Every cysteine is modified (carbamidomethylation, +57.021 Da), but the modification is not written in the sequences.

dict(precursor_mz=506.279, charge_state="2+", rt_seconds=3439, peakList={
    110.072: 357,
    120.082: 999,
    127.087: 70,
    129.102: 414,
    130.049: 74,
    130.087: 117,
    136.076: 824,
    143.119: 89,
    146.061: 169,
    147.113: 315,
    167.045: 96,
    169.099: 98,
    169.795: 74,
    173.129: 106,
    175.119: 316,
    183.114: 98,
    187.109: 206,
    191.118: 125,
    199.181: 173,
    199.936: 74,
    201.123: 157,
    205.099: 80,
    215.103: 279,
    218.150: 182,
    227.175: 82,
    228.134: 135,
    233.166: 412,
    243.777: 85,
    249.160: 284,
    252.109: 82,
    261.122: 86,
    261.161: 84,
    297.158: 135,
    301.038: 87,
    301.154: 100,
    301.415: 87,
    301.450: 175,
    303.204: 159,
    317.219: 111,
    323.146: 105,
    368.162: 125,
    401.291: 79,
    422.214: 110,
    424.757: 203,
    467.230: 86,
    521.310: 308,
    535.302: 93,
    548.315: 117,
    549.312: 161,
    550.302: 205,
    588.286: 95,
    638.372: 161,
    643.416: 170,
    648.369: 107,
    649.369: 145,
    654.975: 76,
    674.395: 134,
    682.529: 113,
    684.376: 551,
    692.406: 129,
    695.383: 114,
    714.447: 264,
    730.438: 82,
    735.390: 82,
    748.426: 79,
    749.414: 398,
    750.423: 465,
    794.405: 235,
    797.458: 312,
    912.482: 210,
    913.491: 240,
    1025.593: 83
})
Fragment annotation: imm. F 120.082, y1-H2O 129.102, y1-NH3 130.087, imm. Y 136.076, y1 147.113, a2 187.109, y2-NH3 201.123, b2 215.103, y2 218.150, y5²⁺ 261.161, y3 317.219, YGF internal 368.162, YGFV internal 467.230, y5 521.310, y6 684.376, b7 794.405, y7 797.458, y8 912.482, y8 isotope 913.491
Suggested sequence: VDIYGFVAK (0.99)
PTMs: none | Chemical formula: C49H74N10O13 | Bond coverage: 7 of 8 | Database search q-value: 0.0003 | Order taken from the database: G5-F6

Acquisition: The origin of the sample is Danio rerio. Sample details: material: gastrointestinal tract. Proteolysis: trypsin. How were the spectra acquired? On Q Exactive HF, using HCD.